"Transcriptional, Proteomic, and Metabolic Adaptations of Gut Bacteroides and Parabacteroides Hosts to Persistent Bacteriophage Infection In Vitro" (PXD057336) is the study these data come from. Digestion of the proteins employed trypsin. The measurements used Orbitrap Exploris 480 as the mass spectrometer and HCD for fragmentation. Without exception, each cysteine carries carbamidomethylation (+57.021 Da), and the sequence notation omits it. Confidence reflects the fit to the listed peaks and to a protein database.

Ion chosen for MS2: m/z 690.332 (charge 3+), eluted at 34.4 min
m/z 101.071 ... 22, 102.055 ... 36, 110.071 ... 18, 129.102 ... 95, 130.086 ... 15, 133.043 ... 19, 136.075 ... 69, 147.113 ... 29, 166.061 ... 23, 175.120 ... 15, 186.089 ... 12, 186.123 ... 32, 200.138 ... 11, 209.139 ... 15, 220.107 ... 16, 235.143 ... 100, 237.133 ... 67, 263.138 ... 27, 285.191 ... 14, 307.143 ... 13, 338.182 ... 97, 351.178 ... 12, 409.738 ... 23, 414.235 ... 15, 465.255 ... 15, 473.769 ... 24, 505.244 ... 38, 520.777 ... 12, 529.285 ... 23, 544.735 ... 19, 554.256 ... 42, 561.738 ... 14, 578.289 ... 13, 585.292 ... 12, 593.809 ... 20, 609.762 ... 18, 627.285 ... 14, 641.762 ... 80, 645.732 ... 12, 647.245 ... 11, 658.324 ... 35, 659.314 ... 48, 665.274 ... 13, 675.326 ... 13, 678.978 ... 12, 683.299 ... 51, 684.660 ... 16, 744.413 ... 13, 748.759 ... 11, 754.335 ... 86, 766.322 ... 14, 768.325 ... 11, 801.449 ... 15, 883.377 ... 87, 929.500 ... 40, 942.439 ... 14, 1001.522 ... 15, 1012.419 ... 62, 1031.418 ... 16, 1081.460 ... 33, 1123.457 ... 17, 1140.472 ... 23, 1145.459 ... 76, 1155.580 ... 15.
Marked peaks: y1 at 175.120 | y2 at 338.182 | y4 at 554.256 | y5 at 683.299 | y6 at 754.335 | y7 at 883.377 | y8 at 1012.419 | y9 at 1140.472 | y16^2 at 942.439 | b2 at 186.123 | b3 at 285.191 | b8 at 801.449 | b9 at 929.500 | b9^2 at 465.255 | b10^2 at 529.285 | b11^2 at 593.809 | b12^2 at 658.324 | y9-NH3 at 1123.457 | y9-H2O^2 at 561.738 | b10-NH3^2 at 520.777 | b11-NH3^2 at 585.292 | precursor-NH3^3 at 684.660 | GQ internal at 186.089 | Imm-Q at 101.071 | Imm-E at 102.055 | Imm-Y at 136.075
Plausible peptides:
  GKVKETTGQQEEAETDYR, 0.99
PTMs: none
Molecular formula: C85H137N25O35
Matched intensity: 46%
Bond coverage: 11 of 17
Residues whose order the peaks leave open: G1-K2, K4-G8, T15-D16